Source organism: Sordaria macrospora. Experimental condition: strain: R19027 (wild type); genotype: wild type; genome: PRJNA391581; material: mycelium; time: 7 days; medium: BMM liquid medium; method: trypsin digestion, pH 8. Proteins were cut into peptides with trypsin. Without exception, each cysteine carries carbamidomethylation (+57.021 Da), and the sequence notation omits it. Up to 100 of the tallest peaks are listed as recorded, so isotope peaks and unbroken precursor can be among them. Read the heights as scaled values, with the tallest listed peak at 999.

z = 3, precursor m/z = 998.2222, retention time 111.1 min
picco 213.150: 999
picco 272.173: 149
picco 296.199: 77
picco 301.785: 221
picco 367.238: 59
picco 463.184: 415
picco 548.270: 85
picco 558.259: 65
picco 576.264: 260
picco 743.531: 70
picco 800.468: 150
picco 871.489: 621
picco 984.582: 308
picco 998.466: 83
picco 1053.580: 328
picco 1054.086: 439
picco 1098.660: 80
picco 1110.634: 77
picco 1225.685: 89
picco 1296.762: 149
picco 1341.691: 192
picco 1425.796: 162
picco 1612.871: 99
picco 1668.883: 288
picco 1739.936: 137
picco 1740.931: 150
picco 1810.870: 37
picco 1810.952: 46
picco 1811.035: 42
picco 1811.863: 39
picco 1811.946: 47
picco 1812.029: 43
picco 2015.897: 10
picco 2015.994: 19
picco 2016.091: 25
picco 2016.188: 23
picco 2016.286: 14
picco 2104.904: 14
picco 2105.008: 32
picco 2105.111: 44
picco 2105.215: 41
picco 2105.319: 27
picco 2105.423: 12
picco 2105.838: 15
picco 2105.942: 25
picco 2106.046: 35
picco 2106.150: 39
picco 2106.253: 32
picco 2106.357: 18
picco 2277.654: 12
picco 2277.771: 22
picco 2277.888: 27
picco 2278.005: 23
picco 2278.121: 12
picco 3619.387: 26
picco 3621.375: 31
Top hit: VLVPSYDLPVVAAGWQ(+0.98)AQLIAGELTKPR
Match probability: 85%
PTMs: deamidation on Q16
Calculated mass: 2991.6433 Da
Matched intensity: 50%
Bonds covered: 10 of 27
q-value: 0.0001
Protein's organism: Sordaria macrospora
Peak assignments:
272.173  y(2)
576.264  int(PSYDL)
800.468  y(7)
871.489  y(8)
984.582  y(9)
1053.580  y(20)^2
1054.086  y(20)^2 13C
1296.762  y(12)
1425.796  y(13)
1668.883  y(15)
1739.936  y(16)
1740.931  y(16) 13C
1810.952  y(17)
1811.946  y(17) 13C
2105.111  b(20)-NH3